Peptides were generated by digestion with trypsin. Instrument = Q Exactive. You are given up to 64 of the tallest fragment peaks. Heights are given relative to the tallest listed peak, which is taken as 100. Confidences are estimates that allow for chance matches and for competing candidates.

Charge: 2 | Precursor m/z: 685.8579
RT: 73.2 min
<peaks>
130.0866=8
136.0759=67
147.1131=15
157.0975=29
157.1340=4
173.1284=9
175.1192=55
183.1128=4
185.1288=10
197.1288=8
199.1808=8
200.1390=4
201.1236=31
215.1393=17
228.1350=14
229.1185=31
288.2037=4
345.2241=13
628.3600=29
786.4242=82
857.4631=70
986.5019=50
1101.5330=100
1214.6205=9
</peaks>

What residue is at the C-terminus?
R (arginine).

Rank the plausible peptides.
GVLDEATGPWGIR, 99%

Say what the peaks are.
175.1192 is y1; 288.2037 is y2; 345.2241 is y3; 628.3600 is y5; 786.4242 is y7; 857.4631 is y8; 986.5019 is y9; 1101.5330 is y10; 1214.6205 is y11; 157.0975 is b2; 201.1236 is int(LD-CO); 229.1185 is int(LD)

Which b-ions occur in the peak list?
b2.